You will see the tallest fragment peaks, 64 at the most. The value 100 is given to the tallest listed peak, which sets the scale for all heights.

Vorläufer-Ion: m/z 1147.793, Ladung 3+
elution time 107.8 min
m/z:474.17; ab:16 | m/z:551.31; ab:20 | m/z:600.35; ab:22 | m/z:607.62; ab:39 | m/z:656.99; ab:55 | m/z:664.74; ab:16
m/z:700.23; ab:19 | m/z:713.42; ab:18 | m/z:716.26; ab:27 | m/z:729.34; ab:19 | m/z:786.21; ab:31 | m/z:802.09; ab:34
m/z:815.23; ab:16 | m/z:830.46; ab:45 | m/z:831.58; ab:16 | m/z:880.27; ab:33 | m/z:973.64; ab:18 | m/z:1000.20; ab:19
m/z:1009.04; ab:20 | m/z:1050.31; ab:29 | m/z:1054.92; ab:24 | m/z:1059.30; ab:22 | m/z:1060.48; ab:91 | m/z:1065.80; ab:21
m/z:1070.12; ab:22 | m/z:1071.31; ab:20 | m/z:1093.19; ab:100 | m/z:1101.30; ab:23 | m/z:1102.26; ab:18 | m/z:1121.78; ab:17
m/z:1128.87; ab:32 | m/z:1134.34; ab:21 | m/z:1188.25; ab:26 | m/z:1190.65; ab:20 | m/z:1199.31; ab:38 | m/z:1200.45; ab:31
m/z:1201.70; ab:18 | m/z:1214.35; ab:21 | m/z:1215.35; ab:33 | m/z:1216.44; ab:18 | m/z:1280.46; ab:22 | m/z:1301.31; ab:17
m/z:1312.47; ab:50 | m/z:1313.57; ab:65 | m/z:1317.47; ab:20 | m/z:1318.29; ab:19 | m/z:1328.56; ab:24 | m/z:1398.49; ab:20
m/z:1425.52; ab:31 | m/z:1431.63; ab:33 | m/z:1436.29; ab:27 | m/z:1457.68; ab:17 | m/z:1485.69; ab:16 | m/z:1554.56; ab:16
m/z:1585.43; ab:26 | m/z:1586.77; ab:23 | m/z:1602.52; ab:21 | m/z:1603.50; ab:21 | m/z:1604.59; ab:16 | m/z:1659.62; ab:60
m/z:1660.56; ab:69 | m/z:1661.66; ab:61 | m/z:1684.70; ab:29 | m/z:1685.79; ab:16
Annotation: 700.23 is y5, 815.23 is y6, 1059.30 is y8, 1188.25 is y9, 1317.47 is y10, 1602.52 is y13, 802.09 is y13 2+, 1659.62 is y14, 830.46 is y14 2+, 880.27 is y15 2+, 1009.04 is y17 2+, 1065.80 is y18 2+, 1121.78 is y19 2+, 474.17 is b2, 1070.12 is b7, 1199.31 is b8, 1312.47 is b9, 1425.52 is b10, 713.42 is b10 2+, 1554.56 is b11, 786.21 is b5-H3PO4, 1101.30 is b8-H3PO4, 1214.35 is b9-H3PO4, 1684.70 is b13-H3PO4, 1102.26 is b8-H3PO4 isotope, 1200.45 is b8 isotope, 1318.29 is y10 isotope, 1603.50 is y13 isotope, 1660.56 is y14 isotope, 1685.79 is b13-H3PO4 isotope
Call: [TMT6plex]-EDNS[Phospho]EGEEILEEVGGDLEEEDDHHMEF (almost certain, 99%)
PTMs: a TMT 6/10/11-plex tag on the N-terminus and phosphorylation on S4
Elemental formula: C136[13C]4H207N33[15N]O63PS
Explained intensity: 45%
Source protein: Chromodomain-helicase-DNA-binding protein 4 (CHD4, Q14839)
Observed mass: 3440.357 Da
Order taken from the database: E1-D2, N3-E7, G15-L17, E20-D21, H23-F27

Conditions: Sample origin: Homo sapiens. Experimental condition: strain: HEK293T; material: cells; extract: phosphopeptide enrichment (Fe-NTA); fraction: 2. Peptides were generated by digestion with trypsin. Precursors were fragmented using CID; instrument: Orbitrap Fusion Lumos. The fragment scans are low resolution (about ±0.5 m/z).